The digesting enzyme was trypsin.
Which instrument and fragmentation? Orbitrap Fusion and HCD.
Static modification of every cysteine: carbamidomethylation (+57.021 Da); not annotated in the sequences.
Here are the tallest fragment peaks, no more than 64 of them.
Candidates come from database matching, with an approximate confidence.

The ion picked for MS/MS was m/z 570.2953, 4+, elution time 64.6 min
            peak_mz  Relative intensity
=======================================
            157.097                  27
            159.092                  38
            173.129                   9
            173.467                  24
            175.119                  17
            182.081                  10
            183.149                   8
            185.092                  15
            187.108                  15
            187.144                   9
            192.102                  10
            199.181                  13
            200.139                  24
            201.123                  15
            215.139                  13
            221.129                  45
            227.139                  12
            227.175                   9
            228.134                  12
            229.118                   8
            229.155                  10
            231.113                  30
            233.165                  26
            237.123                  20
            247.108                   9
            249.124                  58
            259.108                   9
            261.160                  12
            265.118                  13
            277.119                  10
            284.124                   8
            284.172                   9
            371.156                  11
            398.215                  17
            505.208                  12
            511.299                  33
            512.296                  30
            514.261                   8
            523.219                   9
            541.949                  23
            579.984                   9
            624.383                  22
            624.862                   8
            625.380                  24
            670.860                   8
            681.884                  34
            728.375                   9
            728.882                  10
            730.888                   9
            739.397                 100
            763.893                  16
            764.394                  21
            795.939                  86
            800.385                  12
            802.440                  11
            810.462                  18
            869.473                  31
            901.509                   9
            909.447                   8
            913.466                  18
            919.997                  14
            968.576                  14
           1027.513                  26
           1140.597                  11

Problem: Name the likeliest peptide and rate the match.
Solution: EFYTFLDNERPQILSHIR (99%)

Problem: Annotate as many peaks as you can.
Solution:
175.119 → y1
512.296 → y4
625.380 → y5
624.862 → y10(2+)
681.884 → y11(2+)
739.397 → y12(2+)
795.939 → y13(2+)
869.473 → y14(2+)
579.984 → y14(3+)
919.997 → y15(2+)
277.119 → b2
730.888 → y12-NH3(2+)
259.108 → b2-H2O
523.219 → b4-H2O
249.124 → a2
Apparently also in the isolation window: SPADSILGCWIINHK/3 at m/z 570.96, with b2 185.092, y2 284.172, b4 371.156, y3 398.215, y4 511.299, y5 624.383, y6 810.462, y8 1027.513, y9 1140.597